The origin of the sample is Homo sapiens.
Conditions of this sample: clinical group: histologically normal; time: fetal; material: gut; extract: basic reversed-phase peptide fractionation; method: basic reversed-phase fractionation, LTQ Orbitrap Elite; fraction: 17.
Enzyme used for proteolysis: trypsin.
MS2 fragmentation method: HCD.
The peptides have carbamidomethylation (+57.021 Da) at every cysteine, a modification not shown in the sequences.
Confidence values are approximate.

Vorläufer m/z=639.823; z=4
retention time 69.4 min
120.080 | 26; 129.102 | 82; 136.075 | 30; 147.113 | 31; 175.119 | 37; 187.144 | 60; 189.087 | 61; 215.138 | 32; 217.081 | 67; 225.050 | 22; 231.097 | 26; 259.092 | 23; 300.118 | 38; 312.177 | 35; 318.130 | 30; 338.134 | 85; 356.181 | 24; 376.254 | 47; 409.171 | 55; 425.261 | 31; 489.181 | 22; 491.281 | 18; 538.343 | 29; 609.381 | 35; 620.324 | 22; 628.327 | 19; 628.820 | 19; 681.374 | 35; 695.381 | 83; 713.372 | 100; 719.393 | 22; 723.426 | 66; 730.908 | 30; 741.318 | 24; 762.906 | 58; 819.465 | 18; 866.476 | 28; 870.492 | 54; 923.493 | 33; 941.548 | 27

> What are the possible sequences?
#1 SETITEEELVGLM[+15.9949]NKFVEDTKK (prob. 99%)

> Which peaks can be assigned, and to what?
- 120.080: F immonium
- 129.102: y1-H2O
- 147.113: y1
- 189.087: a2
- 217.081: b2
- 300.118: b3-H2O
- 318.130: b3
- 376.254: y3
- 489.181: internal TEEE
- 491.281: y4
- 620.324: y5
- 628.327: y10(2+)
- 681.374: y12-CH4SO(2+)
- 713.372: y12(2+)
- 719.393: y6
- 730.908: y13-CH4SO(2+)
- 762.906: y13(2+)

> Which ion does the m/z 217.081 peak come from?
m/z 217.081 is b2: the first 2 residues (SE), charge 1+.

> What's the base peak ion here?
The peak at m/z 713.372 is assigned to y12(2+), which represents the last 12 residues (GLMNKFVEDTKK), charge 2+.